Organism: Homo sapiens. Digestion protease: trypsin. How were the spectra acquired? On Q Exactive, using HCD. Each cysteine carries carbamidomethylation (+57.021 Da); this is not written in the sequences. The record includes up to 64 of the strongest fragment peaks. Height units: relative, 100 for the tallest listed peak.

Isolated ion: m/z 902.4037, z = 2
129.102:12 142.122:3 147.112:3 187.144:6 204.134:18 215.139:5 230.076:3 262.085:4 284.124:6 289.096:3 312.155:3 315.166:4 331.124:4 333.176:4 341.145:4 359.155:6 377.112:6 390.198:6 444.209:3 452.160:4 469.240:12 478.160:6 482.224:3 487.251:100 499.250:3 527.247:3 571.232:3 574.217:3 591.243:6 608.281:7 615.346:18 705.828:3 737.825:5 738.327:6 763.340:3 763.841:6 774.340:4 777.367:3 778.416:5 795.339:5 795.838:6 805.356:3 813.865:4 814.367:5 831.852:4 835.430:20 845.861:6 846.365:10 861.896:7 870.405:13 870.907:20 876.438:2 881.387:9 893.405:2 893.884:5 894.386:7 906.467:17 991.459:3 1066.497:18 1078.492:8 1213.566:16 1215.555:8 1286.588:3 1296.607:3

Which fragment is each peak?
  129.102 y1-H2O+
  147.112 y1+
  187.144 a2+
  204.134 y2+
  215.139 b2+
  230.076 internal DN
  262.085 internal NM(ox)
  284.124 internal PGE
  289.096 internal CAG
  312.155 b3-H2O+
  315.166 y3-H2O+
  331.124 internal TDN
  333.176 y3+
  341.145 internal PGEG
  377.112 internal DNM(ox)
  390.198 y4+
  444.209 b4+
  452.160 internal CAGY
  469.240 y5-H2O+
  478.160 internal TDNM(ox)
  487.251 y5+
  527.247 b5-CH4SO+
  574.217 b5-NH3+
  591.243 b5+
  615.346 y6+
  705.828 y13-CH4SO++
  737.825 y13++
  738.327 y13++ isotope
  763.340 y14-CH4SO++
  778.416 y7+
  795.339 y14++
  795.838 y14++ isotope
  813.865 y15-CH4SO++
  814.367 y15-CH4SO++ isotope
  835.430 y8+
  845.861 y15++
  846.365 y15++ isotope
  870.405 parent-CH4SO++
  870.907 parent-CH4SO++ isotope
  893.405 parent-H2O++
  893.884 parent-NH3++
  894.386 parent-NH3++ isotope
  906.467 y9+
  1066.497 y10+
  1213.566 y11+
  1296.607 y12-CH4SO+

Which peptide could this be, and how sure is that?
  ITDNM(ox)FCAGYKPGEGK: 0.99